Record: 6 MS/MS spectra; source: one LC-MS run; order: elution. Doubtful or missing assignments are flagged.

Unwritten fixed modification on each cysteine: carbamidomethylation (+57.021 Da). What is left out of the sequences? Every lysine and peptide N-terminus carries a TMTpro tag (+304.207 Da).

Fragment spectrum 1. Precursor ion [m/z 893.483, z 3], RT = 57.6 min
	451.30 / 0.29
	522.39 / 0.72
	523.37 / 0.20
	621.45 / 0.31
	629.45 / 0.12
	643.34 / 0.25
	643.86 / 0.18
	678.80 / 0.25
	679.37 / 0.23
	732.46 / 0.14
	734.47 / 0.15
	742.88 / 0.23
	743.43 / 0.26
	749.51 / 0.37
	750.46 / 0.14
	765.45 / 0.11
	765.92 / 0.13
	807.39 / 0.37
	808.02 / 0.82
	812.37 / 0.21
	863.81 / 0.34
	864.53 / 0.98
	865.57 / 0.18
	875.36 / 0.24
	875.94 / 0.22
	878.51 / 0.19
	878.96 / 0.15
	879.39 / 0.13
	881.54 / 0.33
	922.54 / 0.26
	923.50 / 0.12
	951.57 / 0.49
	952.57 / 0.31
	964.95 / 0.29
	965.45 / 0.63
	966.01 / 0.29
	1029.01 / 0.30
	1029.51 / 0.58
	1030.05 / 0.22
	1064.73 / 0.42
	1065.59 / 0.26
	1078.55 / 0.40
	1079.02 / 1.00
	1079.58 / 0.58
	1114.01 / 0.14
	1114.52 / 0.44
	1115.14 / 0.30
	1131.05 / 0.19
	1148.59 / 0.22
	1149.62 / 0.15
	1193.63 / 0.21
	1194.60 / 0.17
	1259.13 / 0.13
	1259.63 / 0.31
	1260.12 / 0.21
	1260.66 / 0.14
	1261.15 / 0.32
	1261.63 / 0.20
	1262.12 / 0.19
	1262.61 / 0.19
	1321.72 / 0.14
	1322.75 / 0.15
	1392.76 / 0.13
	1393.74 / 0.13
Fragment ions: y_1 +K 451.30 | y_2 +A 522.39 | y_3 +V 621.45 | y_4 +Q 749.51 | y_5 +D 864.53 | y_6 +S 951.57 | y_7 +L 1064.73 | y_8 +E 1193.63 | y_9 +Q 1321.72 | y_10 +A 1392.76 | y_11++ +H 765.45 | y_13++ +PE 878.51 | y_19++ 1131.05 | b_5 734.47 | b_7 +ST 922.54 | b_9 +PE 1148.59 | b_10++ +H 643.34 | b_11++ +A 678.80 | b_12++ +Q 742.88 | b_13++ +E 807.39 | b_14++ +L 863.81 | b_16++ +SD 965.45 | b_17++ +Q 1029.51 | b_18++ +V 1079.02 | b_19++ +A 1114.52 | y_4-NH3 732.46 | y_2 isotope 523.37 | y_4 isotope 750.46 | y_5 isotope 865.57 | b_7 isotope 923.50 | y_6 isotope 952.57 | y_7 isotope 1065.59 | b_9 isotope 1149.62 | y_8 isotope 1194.60 | y_9 isotope 1322.75 | y_10 isotope 1393.74
Top hit: ISGTASTPEHAQELSDQVAK as its M+1 isotope (99%)

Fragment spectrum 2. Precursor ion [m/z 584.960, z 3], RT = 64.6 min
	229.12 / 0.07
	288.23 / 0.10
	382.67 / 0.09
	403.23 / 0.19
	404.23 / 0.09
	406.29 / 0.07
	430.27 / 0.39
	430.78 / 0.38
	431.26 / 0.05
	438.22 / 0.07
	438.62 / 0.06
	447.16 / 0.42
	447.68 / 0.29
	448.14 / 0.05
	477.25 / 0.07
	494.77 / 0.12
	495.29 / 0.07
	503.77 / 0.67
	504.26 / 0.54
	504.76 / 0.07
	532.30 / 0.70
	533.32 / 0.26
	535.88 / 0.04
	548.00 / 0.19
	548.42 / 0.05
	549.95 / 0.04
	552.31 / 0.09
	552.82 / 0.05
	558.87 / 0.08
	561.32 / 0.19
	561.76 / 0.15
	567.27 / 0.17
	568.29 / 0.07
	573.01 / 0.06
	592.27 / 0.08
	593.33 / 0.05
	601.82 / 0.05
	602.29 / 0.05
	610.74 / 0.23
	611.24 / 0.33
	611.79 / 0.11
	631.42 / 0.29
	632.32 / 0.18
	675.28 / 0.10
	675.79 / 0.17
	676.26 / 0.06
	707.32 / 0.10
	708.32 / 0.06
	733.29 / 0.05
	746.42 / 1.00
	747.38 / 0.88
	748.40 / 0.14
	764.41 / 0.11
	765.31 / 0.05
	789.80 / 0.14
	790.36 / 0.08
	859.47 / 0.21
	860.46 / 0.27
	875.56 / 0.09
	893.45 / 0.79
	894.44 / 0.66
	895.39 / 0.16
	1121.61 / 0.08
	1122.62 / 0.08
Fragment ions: y_2 +LR 288.23 | y_3 +D 403.23 | y_4 +E 532.30 | y_5 +V 631.42 | y_6 +D 746.42 | y_7 +I 859.47 | y_7++ 430.27 | b_1 +T 406.29 | b_2 +A 477.25 | b_3 +D 592.27 | b_4 +D 707.32 | b_5 +G 764.41 | b_5++ 382.67 | b_6 +E 893.45 | b_6++ 447.16 | b_7++ +I 503.77 | b_8 +D 1121.61 | b_8++ 561.32 | b_9++ +V 611.24 | b_10++ +E 675.79 | b_12++ +DL 789.80 | b_6-H2O++ 438.22 | b_8-H2O++ 552.31 | b_9-H2O++ 601.82 | y_8++ or b_7-H2O++ 494.77 | y_4 isotope 533.32 | b_5 isotope 765.31
Top hit: TADDGEIDVEDLR as its M+1 isotope (99%)

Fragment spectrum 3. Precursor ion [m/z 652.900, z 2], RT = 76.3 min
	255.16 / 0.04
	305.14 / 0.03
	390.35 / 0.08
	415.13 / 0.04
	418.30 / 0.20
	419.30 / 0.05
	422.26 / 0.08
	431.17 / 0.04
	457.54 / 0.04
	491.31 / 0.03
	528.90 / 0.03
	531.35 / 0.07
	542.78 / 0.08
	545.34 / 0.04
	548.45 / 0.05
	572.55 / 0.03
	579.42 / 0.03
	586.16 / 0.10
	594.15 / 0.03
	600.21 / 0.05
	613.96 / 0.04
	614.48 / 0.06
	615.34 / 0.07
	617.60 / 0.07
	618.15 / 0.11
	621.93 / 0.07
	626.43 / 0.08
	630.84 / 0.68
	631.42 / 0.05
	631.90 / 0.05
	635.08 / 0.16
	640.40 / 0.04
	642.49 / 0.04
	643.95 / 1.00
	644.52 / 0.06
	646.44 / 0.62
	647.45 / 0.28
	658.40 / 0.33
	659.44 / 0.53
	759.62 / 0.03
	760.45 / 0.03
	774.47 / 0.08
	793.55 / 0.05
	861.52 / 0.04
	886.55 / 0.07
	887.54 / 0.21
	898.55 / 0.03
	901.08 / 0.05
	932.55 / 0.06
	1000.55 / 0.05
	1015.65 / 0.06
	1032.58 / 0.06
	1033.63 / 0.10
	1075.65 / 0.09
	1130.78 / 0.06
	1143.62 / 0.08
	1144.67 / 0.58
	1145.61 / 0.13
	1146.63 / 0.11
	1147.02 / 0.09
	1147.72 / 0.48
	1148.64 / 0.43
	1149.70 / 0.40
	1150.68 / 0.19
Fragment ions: y_5 545.34 | y_6 +L 658.40 | y_8 +ID 886.55 | b_1 +L 418.30 | b_2 +I 531.35 | b_3 +D 646.44 | b_4 +L 759.62 | b_7 +TAT 1032.58 | y_2-NH3 255.16 | y_6-H2O 640.40 | a_1 390.35 | b_1 isotope 419.30 | b_3 isotope 647.45
Top hit: LIDLTATPR as its M+1 isotope (95%)

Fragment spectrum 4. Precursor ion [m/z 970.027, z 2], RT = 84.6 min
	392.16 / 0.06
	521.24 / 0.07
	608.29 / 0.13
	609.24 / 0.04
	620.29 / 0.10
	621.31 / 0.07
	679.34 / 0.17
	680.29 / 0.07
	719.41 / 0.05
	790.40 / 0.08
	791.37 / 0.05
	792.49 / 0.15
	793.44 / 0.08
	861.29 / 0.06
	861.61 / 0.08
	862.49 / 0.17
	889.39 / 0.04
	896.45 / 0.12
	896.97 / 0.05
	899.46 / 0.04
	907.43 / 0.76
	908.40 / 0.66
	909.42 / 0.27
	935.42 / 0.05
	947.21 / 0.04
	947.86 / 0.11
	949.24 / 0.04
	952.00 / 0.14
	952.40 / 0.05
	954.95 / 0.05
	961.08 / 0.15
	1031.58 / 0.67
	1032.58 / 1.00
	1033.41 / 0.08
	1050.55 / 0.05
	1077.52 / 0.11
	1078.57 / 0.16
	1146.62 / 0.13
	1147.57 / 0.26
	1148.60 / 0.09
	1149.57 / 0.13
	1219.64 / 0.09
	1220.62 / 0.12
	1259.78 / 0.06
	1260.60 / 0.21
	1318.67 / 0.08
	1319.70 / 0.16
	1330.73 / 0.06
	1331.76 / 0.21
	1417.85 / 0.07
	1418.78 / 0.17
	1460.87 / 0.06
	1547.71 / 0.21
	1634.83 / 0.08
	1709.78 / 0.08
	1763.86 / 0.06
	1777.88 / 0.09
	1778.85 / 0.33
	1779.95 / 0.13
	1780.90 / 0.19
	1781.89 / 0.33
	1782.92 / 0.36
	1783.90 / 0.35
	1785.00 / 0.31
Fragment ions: y_5 521.24 | y_6 +V 620.29 | y_7 +V 719.41 | y_8 +A 790.40 | y_9 +A 861.61 | y_11 +GI 1031.58 | y_12 +D 1146.62 | y_13 +L 1259.78 | y_14 +A 1330.73 | b_1 +S 392.16 | b_3 +SE 608.29 | b_4 +A 679.34 | b_5 +L 792.49 | b_6 +D 907.43 | b_8 +GI 1077.52 | b_9 +A 1148.60 | b_10 +A 1219.64 | b_11 +V 1318.67 | b_12 +V 1417.85 | b_16 1763.86 | b_6-H2O 889.39 | b_3 isotope 609.24 | b_4 isotope 680.29 | y_8 isotope 791.37 | b_5 isotope 793.44
Top hit: SSEALDGIAAVVTSTGR as its M+1 isotope (99%)

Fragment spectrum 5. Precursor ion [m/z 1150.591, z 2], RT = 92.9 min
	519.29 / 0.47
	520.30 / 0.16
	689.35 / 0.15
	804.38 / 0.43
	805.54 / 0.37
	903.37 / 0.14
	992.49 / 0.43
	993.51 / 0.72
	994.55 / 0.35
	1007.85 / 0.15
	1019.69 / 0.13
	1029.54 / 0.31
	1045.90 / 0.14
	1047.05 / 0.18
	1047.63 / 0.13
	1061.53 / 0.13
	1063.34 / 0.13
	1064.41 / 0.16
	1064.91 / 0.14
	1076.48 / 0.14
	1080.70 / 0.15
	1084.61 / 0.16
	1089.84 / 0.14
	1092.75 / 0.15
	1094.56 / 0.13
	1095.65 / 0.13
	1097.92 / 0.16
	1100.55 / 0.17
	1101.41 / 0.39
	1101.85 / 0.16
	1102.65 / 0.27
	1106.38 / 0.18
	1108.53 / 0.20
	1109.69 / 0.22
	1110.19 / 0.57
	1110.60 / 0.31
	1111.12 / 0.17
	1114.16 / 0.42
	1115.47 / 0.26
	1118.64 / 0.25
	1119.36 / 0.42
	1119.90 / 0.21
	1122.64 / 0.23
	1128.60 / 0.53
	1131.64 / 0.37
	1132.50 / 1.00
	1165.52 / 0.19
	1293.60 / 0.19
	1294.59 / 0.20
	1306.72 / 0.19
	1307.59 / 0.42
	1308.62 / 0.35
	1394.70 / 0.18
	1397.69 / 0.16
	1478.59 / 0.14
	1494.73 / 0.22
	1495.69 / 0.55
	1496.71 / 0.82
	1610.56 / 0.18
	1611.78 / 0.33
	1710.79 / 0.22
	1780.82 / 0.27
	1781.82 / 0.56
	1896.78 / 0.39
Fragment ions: y_9 992.49 | y_15 1494.73 | b_2 +VD 519.29 | b_4 +AV 689.35 | b_5 +D 804.38 | b_8 +TTG 1063.34 | b_11 +AGD 1306.72 | y_8-H2O 903.37 | b_2 isotope 520.30
Top hit: VDAVDTTGAGDAFTAALGWR as its M+2 isotope (75%)

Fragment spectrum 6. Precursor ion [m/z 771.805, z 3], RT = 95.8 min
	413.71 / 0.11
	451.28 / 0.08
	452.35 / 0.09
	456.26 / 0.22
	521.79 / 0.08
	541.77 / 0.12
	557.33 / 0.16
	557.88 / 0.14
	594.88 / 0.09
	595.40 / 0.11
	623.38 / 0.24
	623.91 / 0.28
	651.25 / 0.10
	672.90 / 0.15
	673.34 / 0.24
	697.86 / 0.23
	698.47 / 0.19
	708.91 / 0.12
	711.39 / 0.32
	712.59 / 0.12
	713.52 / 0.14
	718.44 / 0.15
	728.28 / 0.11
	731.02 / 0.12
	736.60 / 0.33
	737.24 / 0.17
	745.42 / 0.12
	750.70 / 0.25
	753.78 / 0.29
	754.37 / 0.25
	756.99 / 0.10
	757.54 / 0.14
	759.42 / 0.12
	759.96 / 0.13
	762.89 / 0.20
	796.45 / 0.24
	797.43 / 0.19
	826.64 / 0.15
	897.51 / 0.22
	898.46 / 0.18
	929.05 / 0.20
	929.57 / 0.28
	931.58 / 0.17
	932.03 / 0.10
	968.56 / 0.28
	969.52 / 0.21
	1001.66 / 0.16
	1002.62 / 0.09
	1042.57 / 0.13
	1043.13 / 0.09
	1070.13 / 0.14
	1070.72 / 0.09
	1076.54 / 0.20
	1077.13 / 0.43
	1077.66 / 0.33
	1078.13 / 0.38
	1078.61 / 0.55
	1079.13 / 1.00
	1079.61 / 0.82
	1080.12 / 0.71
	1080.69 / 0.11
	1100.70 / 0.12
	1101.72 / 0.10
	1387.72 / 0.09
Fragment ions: y_4 456.26 | y_6 +LK 1001.66 | y_7 +V 1100.70 | b_1 +F 452.35 | b_4 +TGT 711.39 | b_7 +PFS 1042.57 | b_12++ 929.05 | b_15++ +PLA 1070.13 | b_4 isotope 712.59 | y_6 isotope 1002.62 | y_7 isotope 1101.72
Top hit: FTGTPFSGLVLKPLAR as its M+1 isotope (75%)

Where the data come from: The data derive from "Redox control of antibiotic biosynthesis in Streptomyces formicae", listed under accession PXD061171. In terms of species, the sample is from Streptomyces formicae. Sample conditions: material: whole-cell biomass; medium: SFM agar; time: 5 days growth. The digesting enzyme was trypsin. Instrument: Orbitrap Eclipse, CID. Fragment masses are of low resolution, good to about 0.5 m/z.